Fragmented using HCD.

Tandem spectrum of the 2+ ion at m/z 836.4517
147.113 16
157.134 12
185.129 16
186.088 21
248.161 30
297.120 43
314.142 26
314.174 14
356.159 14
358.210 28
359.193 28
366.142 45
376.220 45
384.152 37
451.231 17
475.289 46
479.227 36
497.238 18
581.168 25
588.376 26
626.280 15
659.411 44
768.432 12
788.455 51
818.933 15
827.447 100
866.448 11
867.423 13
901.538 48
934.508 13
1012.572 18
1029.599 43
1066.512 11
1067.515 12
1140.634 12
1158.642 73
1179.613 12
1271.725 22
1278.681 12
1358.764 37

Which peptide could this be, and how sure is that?
QGQSLEQLEALVQTK
ID confidence: almost certain

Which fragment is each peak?
147.113: y1 | 157.134: int(AL-CO) | 185.129: int(AL) | 186.088: b2 | 248.161: y2 | 297.120: b3-NH3 | 314.174: int(LEA) | 358.210: y3-H2O | 359.193: y3-NH3 | 376.220: y3 | 384.152: b4-NH3 | 475.289: y4 | 497.238: b5-NH3 | 588.376: y5 | 626.280: b6-NH3 | 659.411: y6 | 788.455: y7 | 827.447: prec-H2O²⁺ | 866.448: b8-H2O | 867.423: b8-NH3 | 901.538: y8 | 1012.572: y9-NH3 | 1029.599: y9 | 1066.512: b10-H2O | 1067.515: b10-H2O 13C | 1140.634: y10-H2O | 1158.642: y10 | 1179.613: b11-H2O | 1271.725: y11 | 1278.681: b12-H2O | 1358.764: y12

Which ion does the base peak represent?
Peak at m/z 827.447, assigned prec-H2O²⁺: the whole peptide after loss of water.